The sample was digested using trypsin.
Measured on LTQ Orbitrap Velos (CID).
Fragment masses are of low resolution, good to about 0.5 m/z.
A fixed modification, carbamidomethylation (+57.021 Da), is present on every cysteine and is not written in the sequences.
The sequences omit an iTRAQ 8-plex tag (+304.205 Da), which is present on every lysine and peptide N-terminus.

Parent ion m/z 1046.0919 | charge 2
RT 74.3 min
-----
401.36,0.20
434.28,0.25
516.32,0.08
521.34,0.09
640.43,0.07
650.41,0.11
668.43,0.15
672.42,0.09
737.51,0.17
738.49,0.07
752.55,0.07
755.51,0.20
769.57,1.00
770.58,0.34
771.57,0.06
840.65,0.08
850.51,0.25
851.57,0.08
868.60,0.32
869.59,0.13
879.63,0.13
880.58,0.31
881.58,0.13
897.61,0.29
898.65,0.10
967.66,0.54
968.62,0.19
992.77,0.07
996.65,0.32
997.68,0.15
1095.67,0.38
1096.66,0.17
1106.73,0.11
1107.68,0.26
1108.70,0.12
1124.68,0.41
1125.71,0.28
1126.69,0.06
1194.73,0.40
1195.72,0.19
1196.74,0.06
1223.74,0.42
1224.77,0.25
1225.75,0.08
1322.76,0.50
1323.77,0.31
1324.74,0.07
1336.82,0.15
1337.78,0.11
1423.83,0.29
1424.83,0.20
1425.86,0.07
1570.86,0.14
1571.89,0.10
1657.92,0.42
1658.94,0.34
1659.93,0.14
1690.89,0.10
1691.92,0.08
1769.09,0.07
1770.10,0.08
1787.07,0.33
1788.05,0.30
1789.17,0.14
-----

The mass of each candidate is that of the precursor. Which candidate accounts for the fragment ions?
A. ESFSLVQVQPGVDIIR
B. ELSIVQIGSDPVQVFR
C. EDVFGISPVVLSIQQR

Option A: ESFSLVQVQPGVDIIR. Matched b and y ions stand at 22 for A, 4 for B and 5 for C.

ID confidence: high
Peak annotations: y(3) at 401.36; y(4) at 516.32; y(6) at 672.42; y(7) at 769.57; y(8) at 897.61; y(9) at 996.65; y(10) at 1124.68; y(11) at 1223.74; y(12) at 1336.82; y(13) at 1423.83; y(14) at 1570.86; y(15) at 1657.92; b(1) at 434.28; b(2) at 521.34; b(3) at 668.43; b(4) at 755.51; b(5) at 868.60; b(6) at 967.66; b(7) at 1095.67; b(8) at 1194.73; b(9) at 1322.76; b(13) at 1690.89; y(7)-NH3 at 752.55; y(8)-H2O at 879.63; y(8)-NH3 at 880.58; y(10)-H2O at 1106.73; y(10)-NH3 at 1107.68; b(3)-H2O at 650.41; b(4)-H2O at 737.51; b(5)-H2O at 850.51; a(3) at 640.43; b(4)-H2O isotope at 738.49; y(7) isotope at 770.58; b(5)-H2O isotope at 851.57; b(5) isotope at 869.59; y(8)-NH3 isotope at 881.58; y(8) isotope at 898.65; b(6) isotope at 968.62; y(9) isotope at 997.68; b(7) isotope at 1096.66; y(10)-NH3 isotope at 1108.70; y(10) isotope at 1125.71; b(8) isotope at 1195.72; y(11) isotope at 1224.77; b(9) isotope at 1323.77; y(12) isotope at 1337.78; y(13) isotope at 1424.83; y(14) isotope at 1571.89; y(15) isotope at 1658.94; b(13) isotope at 1691.92